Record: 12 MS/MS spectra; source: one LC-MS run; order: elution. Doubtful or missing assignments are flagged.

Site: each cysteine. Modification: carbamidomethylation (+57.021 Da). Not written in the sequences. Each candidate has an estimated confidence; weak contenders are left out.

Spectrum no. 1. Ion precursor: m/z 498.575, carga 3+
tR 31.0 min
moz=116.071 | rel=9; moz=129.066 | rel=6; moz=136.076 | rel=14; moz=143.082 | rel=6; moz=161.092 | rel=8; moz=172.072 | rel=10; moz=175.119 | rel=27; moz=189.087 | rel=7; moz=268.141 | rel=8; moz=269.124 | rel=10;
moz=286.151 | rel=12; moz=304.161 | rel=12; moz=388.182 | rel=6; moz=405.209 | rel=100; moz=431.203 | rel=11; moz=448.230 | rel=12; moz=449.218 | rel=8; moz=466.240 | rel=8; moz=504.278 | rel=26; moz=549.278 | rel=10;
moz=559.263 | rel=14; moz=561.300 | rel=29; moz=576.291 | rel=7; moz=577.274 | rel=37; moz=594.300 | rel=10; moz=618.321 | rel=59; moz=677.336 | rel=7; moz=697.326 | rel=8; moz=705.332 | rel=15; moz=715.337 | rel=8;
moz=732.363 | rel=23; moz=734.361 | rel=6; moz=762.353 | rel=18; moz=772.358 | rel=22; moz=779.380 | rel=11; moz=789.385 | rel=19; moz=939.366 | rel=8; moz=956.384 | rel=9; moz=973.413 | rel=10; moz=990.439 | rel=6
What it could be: {"ERYQQGNGGVTER": "confident, 99%"}
Modifications: none; Elemental formula: C60H96N22O23; Monoisotopic mass: 1492.7019 Da
Labelled peaks:
175.119 y1
304.161 y2
405.209 y3
504.278 y4
561.300 y5
618.321 y6
732.363 y7
789.385 y8
286.151 b2
449.218 b3
577.274 b4
705.332 b5
762.353 b6
990.439 b9
388.182 y3-NH3
715.337 y7-NH3
772.358 y8-NH3
268.141 b2-H2O
269.124 b2-NH3
431.203 b3-H2O
559.263 b4-H2O
973.413 b9-NH3
549.278 a4
677.336 a5
734.361 a6
172.072 int. GN
448.230 int. RYQ
576.291 int. RYQQ
136.076 imm. Y

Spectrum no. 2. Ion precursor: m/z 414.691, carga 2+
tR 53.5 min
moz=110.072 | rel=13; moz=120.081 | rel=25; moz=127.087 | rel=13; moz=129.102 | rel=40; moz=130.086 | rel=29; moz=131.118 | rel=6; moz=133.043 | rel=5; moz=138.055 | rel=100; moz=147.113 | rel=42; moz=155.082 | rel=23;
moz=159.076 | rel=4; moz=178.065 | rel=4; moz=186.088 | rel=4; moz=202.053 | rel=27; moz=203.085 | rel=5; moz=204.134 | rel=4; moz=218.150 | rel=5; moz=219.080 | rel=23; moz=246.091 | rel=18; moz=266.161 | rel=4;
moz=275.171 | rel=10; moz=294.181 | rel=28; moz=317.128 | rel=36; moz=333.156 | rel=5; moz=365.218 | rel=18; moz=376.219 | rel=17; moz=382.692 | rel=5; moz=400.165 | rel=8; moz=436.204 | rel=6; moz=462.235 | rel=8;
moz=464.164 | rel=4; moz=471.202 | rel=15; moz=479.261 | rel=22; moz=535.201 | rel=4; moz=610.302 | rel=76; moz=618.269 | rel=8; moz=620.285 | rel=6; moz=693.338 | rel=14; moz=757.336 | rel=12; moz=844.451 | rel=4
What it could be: {"AM(+15.99)MNAFK": "confident, 99%"}
Modifications: oxidation on M2; Elemental formula: C35H57N9O10S2; Monoisotopic mass: 827.3670 Da
Labelled peaks:
147.113 y1
294.181 y2
365.218 y3
479.261 y4
610.302 y5
757.336 y6
219.080 b2
464.164 b4
535.201 b5
129.102 y1-H2O
130.086 y1-NH3
462.235 y4-NH3
693.338 y6-CH4SO
155.082 b2-CH4SO
400.165 b4-CH4SO
471.202 b5-CH4SO
618.269 b6-CH4SO
382.692 p-CH4SO²⁺
186.088 int. NA
246.091 int. MN
317.128 int. MNA
333.156 int. NAF
120.081 imm. F

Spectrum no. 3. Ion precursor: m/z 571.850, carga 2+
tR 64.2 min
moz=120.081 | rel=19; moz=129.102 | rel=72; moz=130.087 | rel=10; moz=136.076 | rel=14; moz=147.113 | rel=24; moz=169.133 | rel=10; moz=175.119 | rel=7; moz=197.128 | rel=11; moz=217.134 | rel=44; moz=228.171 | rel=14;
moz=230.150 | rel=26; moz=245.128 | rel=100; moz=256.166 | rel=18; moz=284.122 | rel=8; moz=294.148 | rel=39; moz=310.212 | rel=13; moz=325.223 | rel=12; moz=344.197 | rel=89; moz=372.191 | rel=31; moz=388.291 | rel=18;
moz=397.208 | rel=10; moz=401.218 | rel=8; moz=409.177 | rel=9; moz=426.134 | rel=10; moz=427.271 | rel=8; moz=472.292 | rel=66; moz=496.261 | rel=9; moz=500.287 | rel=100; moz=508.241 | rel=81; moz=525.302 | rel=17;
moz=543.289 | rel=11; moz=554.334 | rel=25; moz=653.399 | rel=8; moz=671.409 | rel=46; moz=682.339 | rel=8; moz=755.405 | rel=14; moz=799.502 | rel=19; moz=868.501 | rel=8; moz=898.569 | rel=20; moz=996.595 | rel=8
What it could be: {"FPVKPADLKK": "confident, 98%"}
Modifications: none; Elemental formula: C55H91N13O13; Monoisotopic mass: 1141.6859 Da
Labelled peaks:
147.113 y1
388.291 y3
671.409 y6
799.502 y7
898.569 y8
245.128 b2
344.197 b3
472.292 b4
755.405 b7
868.501 b8
996.595 b9
129.102 y1-H2O
130.087 y1-NH3
653.399 y6-H2O
217.134 a2
169.133 int. PV-CO
197.128 int. PV
228.171 int. VK
284.122 int. PAD
325.223 int. PVK
397.208 int. PADL
525.302 int. PADLK
120.081 imm. F

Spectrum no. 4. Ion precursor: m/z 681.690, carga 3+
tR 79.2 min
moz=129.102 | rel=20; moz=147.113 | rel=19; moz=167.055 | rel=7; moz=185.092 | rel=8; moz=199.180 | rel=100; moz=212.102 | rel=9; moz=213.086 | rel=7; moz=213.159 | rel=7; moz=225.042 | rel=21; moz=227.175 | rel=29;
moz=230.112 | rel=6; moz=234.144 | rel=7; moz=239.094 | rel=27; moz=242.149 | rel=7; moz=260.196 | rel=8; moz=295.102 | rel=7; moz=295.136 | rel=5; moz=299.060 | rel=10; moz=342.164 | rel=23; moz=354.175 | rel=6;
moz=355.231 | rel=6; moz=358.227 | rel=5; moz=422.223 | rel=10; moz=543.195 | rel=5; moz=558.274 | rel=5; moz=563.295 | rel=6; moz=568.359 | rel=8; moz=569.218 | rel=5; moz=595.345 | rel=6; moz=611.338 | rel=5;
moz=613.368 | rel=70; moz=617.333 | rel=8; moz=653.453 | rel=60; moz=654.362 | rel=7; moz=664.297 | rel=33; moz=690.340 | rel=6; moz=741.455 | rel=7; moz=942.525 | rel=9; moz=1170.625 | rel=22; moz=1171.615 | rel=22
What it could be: {"LLQTTNN(+0.98)SPMNSKPQQIK": "tentative, 40%", "LLQTTN(+0.98)NSPMNSKPQQIK": "tentative, 40%", "something else": "doubtful, 20%"}
Positional isomers that this scan does not fully resolve.
Labelled peaks, taking the likeliest candidate:
147.113 y1
260.196 y2
613.368 y5
741.455 y6
942.525 y8
1170.625 y10
227.175 b2
355.231 b3
129.102 y1-H2O
199.180 a2
185.092 int. SP
212.102 int. QT-H2O
230.112 int. QT
242.149 int. LQ
354.175 int. PQQ

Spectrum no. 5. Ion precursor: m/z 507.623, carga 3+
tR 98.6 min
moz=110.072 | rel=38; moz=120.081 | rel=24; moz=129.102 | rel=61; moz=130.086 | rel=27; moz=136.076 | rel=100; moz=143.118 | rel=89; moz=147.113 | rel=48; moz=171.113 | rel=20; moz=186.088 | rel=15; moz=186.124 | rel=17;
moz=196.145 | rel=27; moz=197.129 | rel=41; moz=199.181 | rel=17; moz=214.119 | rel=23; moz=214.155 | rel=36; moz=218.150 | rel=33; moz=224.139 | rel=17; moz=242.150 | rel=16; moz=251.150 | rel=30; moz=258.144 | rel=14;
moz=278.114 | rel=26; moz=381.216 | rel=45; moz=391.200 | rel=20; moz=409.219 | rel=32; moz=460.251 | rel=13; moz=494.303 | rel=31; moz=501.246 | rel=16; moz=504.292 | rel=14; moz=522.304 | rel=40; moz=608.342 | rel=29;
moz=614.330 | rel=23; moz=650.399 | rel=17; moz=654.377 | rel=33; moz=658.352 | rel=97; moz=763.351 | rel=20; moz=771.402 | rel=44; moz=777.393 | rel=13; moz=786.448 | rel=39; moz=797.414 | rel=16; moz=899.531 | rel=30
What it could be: {"(+43.01)-GIGTLHLKPTANQK": "fairly confident, 90%"}
Modifications: carbamylation on the N-terminus; Elemental formula: C66H113N21O20; Monoisotopic mass: 1519.8471 Da
Labelled peaks:
147.113 y1
460.251 y4
658.352 y6
786.448 y7
899.531 y8
654.377 y12²⁺
214.119 b2
129.102 y1-H2O
130.086 y1-NH3
258.144 y2-NH3
522.304 b10-H2O²⁺
186.124 a2
409.219 int. GTLH
110.072 imm. H

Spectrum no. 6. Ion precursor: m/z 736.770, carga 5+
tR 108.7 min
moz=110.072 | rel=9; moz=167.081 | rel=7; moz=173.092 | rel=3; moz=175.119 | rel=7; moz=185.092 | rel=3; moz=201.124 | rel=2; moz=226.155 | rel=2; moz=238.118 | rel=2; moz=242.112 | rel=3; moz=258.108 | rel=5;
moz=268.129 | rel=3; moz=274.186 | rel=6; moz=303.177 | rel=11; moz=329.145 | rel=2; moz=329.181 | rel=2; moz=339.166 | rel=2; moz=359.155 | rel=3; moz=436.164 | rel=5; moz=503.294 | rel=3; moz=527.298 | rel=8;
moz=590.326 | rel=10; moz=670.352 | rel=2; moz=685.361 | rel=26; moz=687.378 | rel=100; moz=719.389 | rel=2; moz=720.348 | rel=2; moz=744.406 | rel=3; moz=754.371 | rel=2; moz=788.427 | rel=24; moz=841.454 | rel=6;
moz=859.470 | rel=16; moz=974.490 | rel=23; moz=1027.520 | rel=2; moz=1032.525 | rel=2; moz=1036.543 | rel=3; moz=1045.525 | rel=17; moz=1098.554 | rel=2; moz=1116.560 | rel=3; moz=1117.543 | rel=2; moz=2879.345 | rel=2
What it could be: {"RNVLSDSRPAMAPGSSHLGAPASTTTAADATPSGSLAR via the M+1 peak": "fairly confident, 90%"}
Modifications: none; Elemental formula: C151H252N50O55S; Monoisotopic mass: 3677.8180 Da
Labelled peaks:
175.119 y1
503.294 y5
590.326 y6
687.378 y7
788.427 y8
859.470 y9
974.490 y10
1045.525 y11
1116.560 y12
685.361 b6
670.352 y7-NH3
841.454 y9-H2O
1027.520 y11-H2O
1098.554 y12-H2O
167.081 int. PS-H2O
173.092 int. TA
185.092 int. PS
201.124 int. LS
242.112 int. PGS
258.108 int. AAD
329.145 int. PGSS
329.181 int. GSLA
359.155 int. TAAD
110.072 imm. H

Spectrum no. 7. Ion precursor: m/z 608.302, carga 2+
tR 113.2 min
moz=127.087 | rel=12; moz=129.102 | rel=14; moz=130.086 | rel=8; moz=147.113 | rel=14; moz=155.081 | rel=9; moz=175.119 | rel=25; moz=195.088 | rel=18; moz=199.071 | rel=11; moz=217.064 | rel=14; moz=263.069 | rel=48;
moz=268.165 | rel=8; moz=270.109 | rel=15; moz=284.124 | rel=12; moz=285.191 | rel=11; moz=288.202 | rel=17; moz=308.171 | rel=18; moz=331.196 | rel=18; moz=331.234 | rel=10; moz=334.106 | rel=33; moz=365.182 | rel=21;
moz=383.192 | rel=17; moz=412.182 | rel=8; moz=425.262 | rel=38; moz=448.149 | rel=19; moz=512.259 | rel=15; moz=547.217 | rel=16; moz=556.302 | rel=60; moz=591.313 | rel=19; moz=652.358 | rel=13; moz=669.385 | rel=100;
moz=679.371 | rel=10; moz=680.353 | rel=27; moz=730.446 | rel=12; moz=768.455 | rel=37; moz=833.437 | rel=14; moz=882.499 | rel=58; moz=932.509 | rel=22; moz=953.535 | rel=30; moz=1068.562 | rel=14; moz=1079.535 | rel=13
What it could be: {"M(+15.99)DANVLMHLR": "confident, 99%"}
Modifications: oxidation on M1; Elemental formula: C50H86N16O15S2; Monoisotopic mass: 1214.5900 Da
Labelled peaks:
175.119 y1
288.202 y2
425.262 y3
556.302 y4
669.385 y5
768.455 y6
882.499 y7
953.535 y8
1068.562 y9
263.069 b2
334.106 b3
448.149 b4
547.217 b5
652.358 y5-NH3
199.071 b2-CH4SO
270.109 b3-CH4SO
Looks chimeric with: GHLFGPAPGEQTQAVAIK/3 at m/z 607.66, with y1 147.113, b2 195.088, b3 308.171, y3 331.234, b5 512.259, b7 680.353, y7 730.446

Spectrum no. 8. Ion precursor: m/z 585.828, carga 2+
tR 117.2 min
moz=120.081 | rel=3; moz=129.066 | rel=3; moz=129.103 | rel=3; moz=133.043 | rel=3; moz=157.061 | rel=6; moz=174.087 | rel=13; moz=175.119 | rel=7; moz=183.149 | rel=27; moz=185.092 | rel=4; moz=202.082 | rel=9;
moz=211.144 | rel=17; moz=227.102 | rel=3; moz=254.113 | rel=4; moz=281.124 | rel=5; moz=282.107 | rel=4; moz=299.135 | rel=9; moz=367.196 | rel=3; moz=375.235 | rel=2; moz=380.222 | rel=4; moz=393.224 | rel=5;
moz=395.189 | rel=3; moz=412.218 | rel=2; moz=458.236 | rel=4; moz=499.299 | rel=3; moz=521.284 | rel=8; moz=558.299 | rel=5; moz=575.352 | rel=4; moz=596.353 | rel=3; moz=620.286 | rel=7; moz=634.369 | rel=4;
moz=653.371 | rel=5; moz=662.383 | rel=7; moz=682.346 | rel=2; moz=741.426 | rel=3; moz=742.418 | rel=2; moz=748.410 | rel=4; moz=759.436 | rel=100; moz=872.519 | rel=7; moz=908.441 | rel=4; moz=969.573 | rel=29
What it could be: {"NSPLPSSIISR": "confident, 99%"}
Modifications: none; Elemental formula: C50H87N15O17; Monoisotopic mass: 1169.6404 Da
Labelled peaks:
175.119 y1
375.235 y3
575.352 y5
662.383 y6
759.436 y7
380.222 y7²⁺
872.519 y8
969.573 y9
202.082 b2
299.135 b3
412.218 b4
741.426 y7-H2O
281.124 b3-H2O
282.107 b3-NH3
395.189 b4-NH3
174.087 a2
183.149 int. PL-CO
185.092 int. SP
211.144 int. PL

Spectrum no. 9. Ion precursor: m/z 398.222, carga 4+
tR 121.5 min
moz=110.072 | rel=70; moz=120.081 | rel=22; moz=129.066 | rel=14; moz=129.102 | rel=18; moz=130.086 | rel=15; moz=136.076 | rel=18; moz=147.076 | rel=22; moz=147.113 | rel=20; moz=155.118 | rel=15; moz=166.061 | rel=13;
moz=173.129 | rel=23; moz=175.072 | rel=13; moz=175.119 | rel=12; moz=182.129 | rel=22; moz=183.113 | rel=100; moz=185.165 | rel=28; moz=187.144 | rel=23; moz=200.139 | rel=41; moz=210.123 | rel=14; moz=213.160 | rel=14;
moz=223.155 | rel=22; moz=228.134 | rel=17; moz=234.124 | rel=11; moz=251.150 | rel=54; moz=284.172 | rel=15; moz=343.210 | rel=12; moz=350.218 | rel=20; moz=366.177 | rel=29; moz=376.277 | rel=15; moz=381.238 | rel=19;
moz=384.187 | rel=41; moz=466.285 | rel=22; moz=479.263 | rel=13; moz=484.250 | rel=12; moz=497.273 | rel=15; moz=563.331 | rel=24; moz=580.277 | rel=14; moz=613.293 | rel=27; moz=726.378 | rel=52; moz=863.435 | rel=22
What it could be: {"QVSSLVLHIEEAHK": "confident, 99%"}
Modifications: none; Elemental formula: C70H116N20O22; Monoisotopic mass: 1588.8573 Da
Labelled peaks:
147.113 y1
284.172 y2
484.250 y4
613.293 y5
726.378 y6
863.435 y7
228.134 b2
129.102 y1-H2O
130.086 y1-NH3
210.123 b2-H2O
384.187 b4-H2O
497.273 b5-H2O
200.139 a2
350.218 int. VLH
110.072 imm. H

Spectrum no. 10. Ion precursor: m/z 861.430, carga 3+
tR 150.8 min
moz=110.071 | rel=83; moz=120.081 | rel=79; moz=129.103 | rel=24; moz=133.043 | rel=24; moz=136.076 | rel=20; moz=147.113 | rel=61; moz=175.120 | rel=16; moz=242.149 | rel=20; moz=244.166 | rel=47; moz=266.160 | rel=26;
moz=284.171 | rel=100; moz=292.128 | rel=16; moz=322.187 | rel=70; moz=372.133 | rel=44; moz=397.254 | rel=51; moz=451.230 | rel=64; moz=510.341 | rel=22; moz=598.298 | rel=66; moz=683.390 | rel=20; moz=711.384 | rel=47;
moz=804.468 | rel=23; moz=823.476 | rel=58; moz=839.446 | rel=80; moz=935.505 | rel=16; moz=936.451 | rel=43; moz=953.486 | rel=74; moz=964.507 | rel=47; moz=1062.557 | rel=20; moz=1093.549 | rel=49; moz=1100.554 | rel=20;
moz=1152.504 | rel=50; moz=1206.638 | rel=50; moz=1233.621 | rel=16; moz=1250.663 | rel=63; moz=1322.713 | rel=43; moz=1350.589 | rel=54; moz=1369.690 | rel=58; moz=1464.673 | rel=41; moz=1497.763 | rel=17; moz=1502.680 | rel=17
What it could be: {"LAHEFLQNFCAGNQQNQALLHK via the M+1 peak": "fairly confident, 90%"}
Modifications: only the fixed ones; Elemental formula: C113H173N35O33S; Monoisotopic mass: 2580.2656 Da
Labelled peaks:
147.113 y1
284.171 y2
397.254 y3
510.341 y4
823.476 y7
1250.663 y11
322.187 b3
451.230 b4
598.298 b5
711.384 b6
839.446 b7
953.486 b8
1100.554 b9
1502.680 b13
129.103 y1-H2O
266.160 y2-H2O
936.451 b8-NH3
683.390 a6
242.149 int. LQ
110.071 imm. H
120.081 imm. F
133.043 imm. C(cam)

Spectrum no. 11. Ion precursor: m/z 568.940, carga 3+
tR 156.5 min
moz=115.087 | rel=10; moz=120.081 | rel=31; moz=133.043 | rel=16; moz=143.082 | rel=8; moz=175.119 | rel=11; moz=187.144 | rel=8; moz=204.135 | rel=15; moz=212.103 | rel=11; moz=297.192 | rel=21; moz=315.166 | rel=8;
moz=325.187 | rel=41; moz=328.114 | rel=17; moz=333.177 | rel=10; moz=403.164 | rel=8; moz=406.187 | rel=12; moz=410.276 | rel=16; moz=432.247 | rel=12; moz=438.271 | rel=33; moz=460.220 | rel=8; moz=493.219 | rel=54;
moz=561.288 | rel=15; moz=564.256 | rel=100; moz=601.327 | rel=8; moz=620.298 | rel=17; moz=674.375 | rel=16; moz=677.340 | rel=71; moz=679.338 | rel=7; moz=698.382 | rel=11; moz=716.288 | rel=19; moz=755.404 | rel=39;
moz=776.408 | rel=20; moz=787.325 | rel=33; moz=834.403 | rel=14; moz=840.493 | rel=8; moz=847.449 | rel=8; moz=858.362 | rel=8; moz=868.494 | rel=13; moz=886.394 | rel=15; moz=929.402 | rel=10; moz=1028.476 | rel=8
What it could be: {"AAPDDPSGFAVLASCAR": "confident, 99%"}
Modifications: only the fixed ones; Elemental formula: C72H113N21O25S; Monoisotopic mass: 1703.7937 Da
Labelled peaks:
175.119 y1
406.187 y3
493.219 y4
564.256 y5
677.340 y6
776.408 y7
847.449 y8
143.082 b2
858.362 b9
929.402 b10
1028.476 b11
115.087 a2
328.114 int. PDD
460.220 int. PSGFA
120.081 imm. F
133.043 imm. C(cam)

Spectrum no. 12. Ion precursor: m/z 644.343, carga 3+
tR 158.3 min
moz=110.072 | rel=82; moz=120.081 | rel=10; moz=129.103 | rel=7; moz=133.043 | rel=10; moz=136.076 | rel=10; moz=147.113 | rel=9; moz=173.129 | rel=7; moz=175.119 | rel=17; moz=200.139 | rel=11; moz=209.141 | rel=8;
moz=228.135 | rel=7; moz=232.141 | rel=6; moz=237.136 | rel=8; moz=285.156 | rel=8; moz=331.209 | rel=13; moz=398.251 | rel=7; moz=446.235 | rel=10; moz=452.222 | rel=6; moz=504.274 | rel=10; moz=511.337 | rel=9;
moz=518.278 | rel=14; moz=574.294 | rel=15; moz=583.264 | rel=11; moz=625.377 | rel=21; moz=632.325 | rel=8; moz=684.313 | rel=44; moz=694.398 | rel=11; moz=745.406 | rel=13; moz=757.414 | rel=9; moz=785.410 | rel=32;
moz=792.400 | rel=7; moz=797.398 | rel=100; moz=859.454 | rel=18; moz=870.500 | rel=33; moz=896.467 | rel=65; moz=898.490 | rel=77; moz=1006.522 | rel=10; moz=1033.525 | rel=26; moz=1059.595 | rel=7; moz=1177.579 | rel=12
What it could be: {"RQLLNCLHVITMYNR": "confident, 99%"}
Modifications: only the fixed ones; Elemental formula: C83H139N27O22S2; Monoisotopic mass: 1930.0029 Da
Labelled peaks:
175.119 y1
452.222 y3
583.264 y4
684.313 y5
797.398 y6
896.467 y7
1033.525 y8
398.251 b3
511.337 b4
625.377 b5
785.410 b6
898.490 b7
518.278 b8²⁺
757.414 a6
870.500 a7
200.139 int. LN-CO
209.141 int. HV-CO
228.135 int. LN
237.136 int. HV
110.072 imm. H
133.043 imm. C(cam)
136.076 imm. Y

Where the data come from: The biological material was derived from Homo sapiens. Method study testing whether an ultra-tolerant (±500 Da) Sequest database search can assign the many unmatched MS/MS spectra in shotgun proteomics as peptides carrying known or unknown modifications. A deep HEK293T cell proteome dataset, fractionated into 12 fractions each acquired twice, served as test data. Sample conditions: strain: HEK293T; material: cells; method: Q Exactive, data-dependent MS/MS. Proteolysis was carried out with trypsin. The peptide ions were fragmented by HCD.